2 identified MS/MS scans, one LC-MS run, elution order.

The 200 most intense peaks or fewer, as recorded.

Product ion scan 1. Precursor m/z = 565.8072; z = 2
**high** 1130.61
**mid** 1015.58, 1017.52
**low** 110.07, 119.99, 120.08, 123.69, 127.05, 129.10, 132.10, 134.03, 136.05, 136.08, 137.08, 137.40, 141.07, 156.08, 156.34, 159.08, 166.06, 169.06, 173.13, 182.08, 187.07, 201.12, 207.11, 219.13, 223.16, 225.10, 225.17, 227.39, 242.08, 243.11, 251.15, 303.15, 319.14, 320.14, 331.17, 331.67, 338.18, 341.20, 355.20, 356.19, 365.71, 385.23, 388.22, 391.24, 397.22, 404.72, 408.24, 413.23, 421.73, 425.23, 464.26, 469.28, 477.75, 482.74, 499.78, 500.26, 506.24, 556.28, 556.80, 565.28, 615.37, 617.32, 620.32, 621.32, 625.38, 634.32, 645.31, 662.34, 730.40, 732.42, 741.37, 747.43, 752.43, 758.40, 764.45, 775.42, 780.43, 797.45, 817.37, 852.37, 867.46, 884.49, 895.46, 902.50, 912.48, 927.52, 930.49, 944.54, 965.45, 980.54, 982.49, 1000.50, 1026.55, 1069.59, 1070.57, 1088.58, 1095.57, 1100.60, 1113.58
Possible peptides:
* DAYRRIHSL 0.90
Formula: C49H79N17O14; Calculated monoisotopic mass: 1129.5992 Da; Intensity explained: 81%; Bonds covered: 8 of 8; Protein's organism: Homo sapiens; Measured neutral mass: 1129.600 Da
Peak identities: immonium H at 110.07; y1 at 132.10; immonium Y at 136.08; immonium Y M+1 at 137.08; a2 at 159.08; b2-H2O at 169.06; b2 at 187.07; y2-H2O at 201.12; y2 at 219.13; b5^2 at 331.67; y3-H2O at 338.18; y3 at 356.19; b6^2 at 388.22; y6^2 at 391.24; y7-NH3^2 at 464.26; y4 at 469.28; y8-NH3^2 at 499.78; b8^2 at 500.26; b4 at 506.24; precursor-H2O^2 at 556.80; y5 at 625.38; b5-NH3 at 645.31; b5 at 662.34; a6 at 747.43; b6-NH3 at 758.40; y6-NH3 at 764.45; b6 at 775.42; a7 at 884.49; b7-NH3 at 895.46; b7 at 912.48; y7-NH3 at 927.52; y7 at 944.54; b8-NH3 at 982.49; y8 at 1015.58; precursor at 1130.61

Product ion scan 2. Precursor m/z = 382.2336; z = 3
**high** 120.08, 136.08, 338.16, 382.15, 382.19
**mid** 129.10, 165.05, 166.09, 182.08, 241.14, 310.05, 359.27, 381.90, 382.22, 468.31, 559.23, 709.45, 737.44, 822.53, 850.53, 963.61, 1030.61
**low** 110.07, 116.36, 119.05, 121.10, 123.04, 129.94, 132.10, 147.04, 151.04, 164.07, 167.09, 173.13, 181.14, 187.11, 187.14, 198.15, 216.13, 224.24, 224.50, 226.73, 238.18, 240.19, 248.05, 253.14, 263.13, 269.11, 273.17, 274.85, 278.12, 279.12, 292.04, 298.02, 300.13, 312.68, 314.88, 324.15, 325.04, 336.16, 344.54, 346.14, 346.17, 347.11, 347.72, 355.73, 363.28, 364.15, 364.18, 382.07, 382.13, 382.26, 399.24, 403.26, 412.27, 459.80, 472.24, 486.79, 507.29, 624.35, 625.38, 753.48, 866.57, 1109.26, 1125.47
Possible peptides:
* PKNRQILLY 0.95
Formula: C53H89N15O13; Calculated monoisotopic mass: 1143.6764 Da; Intensity explained: 29%; Bonds covered: 5 of 8; Protein's organism: Homo sapiens; Measured neutral mass: 1143.679 Da
Peak identities: immonium Y at 136.08; y1-H2O at 164.07; y1 at 182.08; b5^2 at 312.68; y6^2 at 403.26; b5 at 624.35; a6 at 709.45; b6 at 737.44; a7 at 822.53; b7 at 850.53; b8 at 963.61; y8-NH3 at 1030.61

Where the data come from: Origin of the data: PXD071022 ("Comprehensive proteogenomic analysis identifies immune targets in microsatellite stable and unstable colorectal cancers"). The biological source of the sample is Homo sapiens. Sample details: material: primary tumor tissue (colon); clinical group: colorectal adenocarcinoma; extract: HLA class I peptides (W6/32 immunoprecipitation). These are peptides measured without any protease digest. Tandem mass spectra were obtained on Orbitrap Ascend.